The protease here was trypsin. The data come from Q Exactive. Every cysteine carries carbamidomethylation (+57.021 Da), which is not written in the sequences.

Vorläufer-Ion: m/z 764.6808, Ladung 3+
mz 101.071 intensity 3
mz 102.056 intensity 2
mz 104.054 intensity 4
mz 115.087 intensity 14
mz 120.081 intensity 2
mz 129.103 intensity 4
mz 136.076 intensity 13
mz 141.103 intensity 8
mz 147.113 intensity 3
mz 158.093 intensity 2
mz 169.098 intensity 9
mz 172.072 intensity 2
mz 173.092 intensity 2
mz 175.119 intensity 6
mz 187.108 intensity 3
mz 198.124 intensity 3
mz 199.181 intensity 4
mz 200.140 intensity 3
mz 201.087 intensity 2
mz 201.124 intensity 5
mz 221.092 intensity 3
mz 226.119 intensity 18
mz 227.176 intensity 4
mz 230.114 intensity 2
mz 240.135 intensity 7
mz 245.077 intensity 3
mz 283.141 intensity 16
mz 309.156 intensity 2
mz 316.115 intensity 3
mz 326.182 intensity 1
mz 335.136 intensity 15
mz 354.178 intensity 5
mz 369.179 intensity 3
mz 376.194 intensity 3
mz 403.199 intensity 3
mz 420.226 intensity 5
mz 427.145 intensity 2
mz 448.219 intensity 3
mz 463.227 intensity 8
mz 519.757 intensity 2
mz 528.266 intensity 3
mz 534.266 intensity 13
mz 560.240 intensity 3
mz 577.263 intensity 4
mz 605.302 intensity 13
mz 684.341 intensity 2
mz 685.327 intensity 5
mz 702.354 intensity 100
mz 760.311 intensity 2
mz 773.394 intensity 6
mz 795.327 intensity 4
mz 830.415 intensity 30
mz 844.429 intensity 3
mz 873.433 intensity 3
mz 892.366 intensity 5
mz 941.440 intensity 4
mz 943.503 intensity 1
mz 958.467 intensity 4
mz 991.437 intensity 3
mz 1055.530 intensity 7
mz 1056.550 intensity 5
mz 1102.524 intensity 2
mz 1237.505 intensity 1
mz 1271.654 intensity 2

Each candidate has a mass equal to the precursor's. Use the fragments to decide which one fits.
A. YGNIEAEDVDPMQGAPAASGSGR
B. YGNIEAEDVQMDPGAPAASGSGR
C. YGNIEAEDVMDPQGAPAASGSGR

Best fit: C
Totals of matched b and y ions: 15 for A, 14 for B and 18 for C.

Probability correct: 99%
Fragment ions:
| m/z | ion |
|---|---|
| 101.071 | Imm-Q |
| 102.056 | Imm-E |
| 104.054 | Imm-M |
| 136.076 | Imm-Y |
| 141.103 | internal AP-CO |
| 158.093 | y1-NH3 |
| 169.098 | internal AP |
| 172.072 | internal GN |
| 173.092 | internal EA-CO |
| 175.119 | y1 |
| 198.124 | internal PQ-CO |
| 201.087 | internal EA |
| 221.092 | b2 |
| 226.119 | internal PQ |
| 230.114 | internal AAS |
| 240.135 | internal APA |
| 245.077 | internal ED |
| 283.141 | internal PQG |
| 316.115 | internal AED |
| 335.136 | b3 |
| 354.178 | internal PQGA |
| 376.194 | y4 |
| 420.226 | a4 |
| 448.219 | b4 |
| 463.227 | y5 |
| 519.757 | y12-NH3^2 |
| 528.266 | y12^2 |
| 534.266 | y6 |
| 560.240 | b5-NH3 |
| 577.263 | b5 |
| 605.302 | y7 |
| 684.341 | y8-H2O |
| 685.327 | y8-NH3 |
| 702.354 | y8 |
| 760.311 | b7-NH3 |
| 773.394 | y9 |
| 830.415 | y10 |
| 892.366 | b8 |
| 941.440 | y11-NH3 |
| 958.467 | y11 |
| 991.437 | b9 |
| 1055.530 | y12 |
| 1237.505 | b11 |